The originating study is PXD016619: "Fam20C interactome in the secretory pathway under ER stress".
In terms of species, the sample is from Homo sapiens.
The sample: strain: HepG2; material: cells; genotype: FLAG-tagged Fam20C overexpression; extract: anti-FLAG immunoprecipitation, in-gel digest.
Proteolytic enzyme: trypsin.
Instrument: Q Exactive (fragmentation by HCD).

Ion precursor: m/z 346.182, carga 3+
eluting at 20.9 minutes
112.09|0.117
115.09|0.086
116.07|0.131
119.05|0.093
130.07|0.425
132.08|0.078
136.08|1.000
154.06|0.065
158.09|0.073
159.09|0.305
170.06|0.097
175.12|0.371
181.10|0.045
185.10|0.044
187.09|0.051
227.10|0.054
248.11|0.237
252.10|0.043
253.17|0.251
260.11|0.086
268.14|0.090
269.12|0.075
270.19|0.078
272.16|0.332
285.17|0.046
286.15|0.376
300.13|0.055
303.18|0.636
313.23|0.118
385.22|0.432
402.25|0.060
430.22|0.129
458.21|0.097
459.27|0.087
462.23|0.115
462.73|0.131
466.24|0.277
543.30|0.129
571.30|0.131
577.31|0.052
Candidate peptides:
- IRDWYQR | 0.99
Mods: none
Matched intensity: 64%
Cleavages seen: 6 of 6
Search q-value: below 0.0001
Observed mass: 1035.524 Da
Order taken from the database: none
Peak labels: 112.09 immonium R-NH3, 136.08 immonium Y, 158.09 y1-NH3, 159.09 immonium W, 175.12 y1, 253.17 b2-NH3, 270.19 b2, 285.17 y2-H2O, 286.15 b4(2+), 303.18 y2, 385.22 b3, 458.21 internal RDW, 462.23 y6(2+), 462.73 y6(2+) M+1, 466.24 y3, 543.30 a4, 571.30 b4